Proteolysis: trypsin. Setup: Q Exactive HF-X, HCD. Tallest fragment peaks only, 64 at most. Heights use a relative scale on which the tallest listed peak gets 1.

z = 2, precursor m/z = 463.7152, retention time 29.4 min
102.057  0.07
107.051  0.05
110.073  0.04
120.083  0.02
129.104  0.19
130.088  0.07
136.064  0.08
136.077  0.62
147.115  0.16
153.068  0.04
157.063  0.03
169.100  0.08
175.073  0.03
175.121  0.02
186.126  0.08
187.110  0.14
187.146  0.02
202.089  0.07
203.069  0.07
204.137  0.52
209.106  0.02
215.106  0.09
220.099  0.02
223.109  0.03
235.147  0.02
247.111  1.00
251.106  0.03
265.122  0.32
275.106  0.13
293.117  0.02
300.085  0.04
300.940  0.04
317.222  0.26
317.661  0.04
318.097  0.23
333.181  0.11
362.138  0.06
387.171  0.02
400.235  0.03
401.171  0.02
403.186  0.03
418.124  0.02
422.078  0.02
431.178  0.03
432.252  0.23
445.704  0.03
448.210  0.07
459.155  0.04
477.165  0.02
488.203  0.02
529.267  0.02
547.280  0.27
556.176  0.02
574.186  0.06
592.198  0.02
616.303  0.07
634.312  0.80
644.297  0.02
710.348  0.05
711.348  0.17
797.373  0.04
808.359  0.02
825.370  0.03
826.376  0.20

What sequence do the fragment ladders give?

The precursor has m/z 463.7152 and charge 2+, which gives a neutral mass of 925.416 Da.

y ladder as read from the C-terminus, with water plus a proton (19.018) as the base:
y1 147.115: +128.097 = K
y2 204.137: +57.022 = G
y3 317.222: +113.085 = L/I
y4 432.252: +115.030 = D
y5 547.280: +115.028 = D
y6 634.312: +87.032 = S
y7 797.373: +163.061 = Y
Step from the final y ion to the whole peptide (MH+): 129.05 = E

Match: EYSDDLGK, calculated mass 925.403 Da. These steps cannot tell L from I.

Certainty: secure
Annotated peaks: 147.115 y1 | 204.137 y2 | 317.222 y3 | 432.252 y4 | 547.280 y5 | 634.312 y6 | 317.661 y6²⁺ | 797.373 y7 | 293.117 b2 | 129.104 y1-H2O | 130.088 y1-NH3 | 186.126 y2-H2O | 187.110 y2-NH3 | 529.267 y5-H2O | 616.303 y6-H2O | 275.106 b2-H2O | 362.138 b3-H2O | 477.165 b4-H2O | 592.198 b5-H2O | 102.057 a1 | 265.122 a2 | 175.073 int(SD-CO) | 203.069 int(SD) | 223.109 int(YS-CO) | 251.106 int(YS) | 300.085 int(SDD-H2O) | 318.097 int(SDD) | 401.171 int(DDLG) | 136.077 Imm-Y
Another precursor seems to contribute: VDYVDGEK/2 at m/z 462.72, with 215.106 b2 | 333.181 y3 | 448.210 y4 | 710.348 y6 | 825.370 y7